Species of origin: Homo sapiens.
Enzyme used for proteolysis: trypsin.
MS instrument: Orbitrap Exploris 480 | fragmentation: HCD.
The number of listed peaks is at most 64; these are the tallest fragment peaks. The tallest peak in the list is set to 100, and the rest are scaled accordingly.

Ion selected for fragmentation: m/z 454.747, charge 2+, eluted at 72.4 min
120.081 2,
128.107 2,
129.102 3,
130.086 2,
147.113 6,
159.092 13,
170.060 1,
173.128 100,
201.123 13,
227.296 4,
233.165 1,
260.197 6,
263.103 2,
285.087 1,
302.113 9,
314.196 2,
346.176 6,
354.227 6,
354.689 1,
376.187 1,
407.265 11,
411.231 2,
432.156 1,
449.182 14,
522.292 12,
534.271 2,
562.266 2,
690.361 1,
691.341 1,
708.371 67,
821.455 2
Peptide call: SLWDFLK
Reliability: near certain, 99%
Formula: C45H65N9O11 | Theoretical neutral mass: 907.4804 Da | Bonds covered: 6 of 6 | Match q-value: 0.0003 | Protein: Apolipoprotein B-100 (APOB, P04114) | Protein positions: 3683-3689 | Species: Homo sapiens | Observed mass: 907.479 Da
Assignments: 173.13 a2 | 708.37 y5 | 449.18 internal WDF | 201.12 b2 | 159.09 imm(W) | 522.29 y4 | 407.27 y3 | 302.11 internal WD | 346.18 y5-NH3(2+) | 147.11 y1 | 260.20 y2 | 129.10 y1-H2O | 562.27 internal LWDF | 120.08 imm(F) | 411.23 y6(2+) | 263.10 internal DF | 130.09 y1-NH3 | 821.46 y6 | 690.36 y5-H2O | 354.69 y5(2+) | 691.34 y5-NH3 | 376.19 internal DFL